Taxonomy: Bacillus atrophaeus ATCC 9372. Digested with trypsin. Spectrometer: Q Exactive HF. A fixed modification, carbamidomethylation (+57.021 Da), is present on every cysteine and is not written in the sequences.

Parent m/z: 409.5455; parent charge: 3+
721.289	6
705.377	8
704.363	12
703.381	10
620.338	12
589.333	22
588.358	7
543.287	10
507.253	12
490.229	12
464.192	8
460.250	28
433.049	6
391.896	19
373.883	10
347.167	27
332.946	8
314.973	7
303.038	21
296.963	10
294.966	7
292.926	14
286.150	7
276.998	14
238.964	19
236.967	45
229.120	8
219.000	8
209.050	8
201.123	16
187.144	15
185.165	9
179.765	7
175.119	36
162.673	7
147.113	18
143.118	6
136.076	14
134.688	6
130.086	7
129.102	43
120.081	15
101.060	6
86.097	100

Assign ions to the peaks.
- y1 +R, 175.119
- y3 +GD, 347.167
- y4 +I, 460.250
- b4, 507.253
- b5 +L, 620.338
- y5-CH4SO, 543.287
- b4-NH3, 490.229
- imm(L/I), 86.097
- imm(Y), 136.076

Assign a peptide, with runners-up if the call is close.
KTYNLM(ox)IGDR
Confidence: 99%
Next best: -

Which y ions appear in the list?
y1, y3 and y4.

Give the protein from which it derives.
Cell shape-determining protein MreB (mreB, A0ABN3ZG78), residues 197 to 206.

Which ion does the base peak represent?
m/z 86.097 is identified as imm(L/I), representing the immonium ion of leucine or isoleucine.